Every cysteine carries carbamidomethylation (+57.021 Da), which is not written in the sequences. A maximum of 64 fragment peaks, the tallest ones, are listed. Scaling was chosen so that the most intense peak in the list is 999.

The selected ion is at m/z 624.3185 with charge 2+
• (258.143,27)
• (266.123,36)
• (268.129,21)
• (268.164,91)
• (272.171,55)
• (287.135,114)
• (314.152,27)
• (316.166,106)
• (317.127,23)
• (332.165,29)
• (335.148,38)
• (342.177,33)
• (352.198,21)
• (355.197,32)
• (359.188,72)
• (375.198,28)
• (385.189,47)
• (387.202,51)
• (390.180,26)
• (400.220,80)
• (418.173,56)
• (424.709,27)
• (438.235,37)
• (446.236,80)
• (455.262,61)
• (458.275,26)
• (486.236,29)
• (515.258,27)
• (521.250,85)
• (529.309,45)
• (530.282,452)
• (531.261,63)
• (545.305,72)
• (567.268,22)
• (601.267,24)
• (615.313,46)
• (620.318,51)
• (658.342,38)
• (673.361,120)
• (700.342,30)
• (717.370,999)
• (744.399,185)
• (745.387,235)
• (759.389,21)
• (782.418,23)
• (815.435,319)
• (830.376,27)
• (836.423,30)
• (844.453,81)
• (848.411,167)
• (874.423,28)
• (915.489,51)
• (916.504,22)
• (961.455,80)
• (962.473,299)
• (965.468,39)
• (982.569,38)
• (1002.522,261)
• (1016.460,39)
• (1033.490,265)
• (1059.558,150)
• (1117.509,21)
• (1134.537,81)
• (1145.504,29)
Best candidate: ITANMPVSVCR (90%)
Modified residues: only the fixed ones; Elemental formula: C51H90N16O16S2; Matched intensity: 40%; Backbone bonds with an ion: 7 of 10; Protein: Large ribosomal subunit assembly factor BipA (typA, A0A7Y4INI9); Location: 233-243; Protein's organism: Myxococcus xanthus
Assignments: 335.15 = y2, 521.25 = y4, 620.32 = y5, 717.37 = y6, 359.19 = y6^2+, 848.41 = y7, 424.71 = y7^2+, 1033.49 = y9, 1134.54 = y10, 400.22 = b4, 531.26 = b5, 700.34 = y6-NH3, 1016.46 = y9-NH3, 1117.51 = y10-NH3, 268.16 = b3-H2O, 615.31 = precursor-H2O^2+, 287.14 = internal TAN, 317.13 = internal ANM, 418.17 = internal TANM
Probable co-eluting peptide: STPFAAQVAAER (2+), giving 375.20 = y3, 446.24 = y4, 545.31 = y5, 673.36 = y6, 744.40 = y7, 815.44 = y8, 1059.56 = y10

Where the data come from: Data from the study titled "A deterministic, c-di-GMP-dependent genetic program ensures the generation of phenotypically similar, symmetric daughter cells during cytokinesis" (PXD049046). This one is from Myxococcus xanthus. The sample: material: cells; treatment: biotin 100 µM and cephalexin 35 µg/ml; time: 4 h; medium: 1% CTT liquid medium; extract: streptavidin enrichment of biotinylated proteins, on-bead tryptic digest. Digestion enzyme: trypsin. Instrument and fragmentation method: Orbitrap Exploris 480, HCD.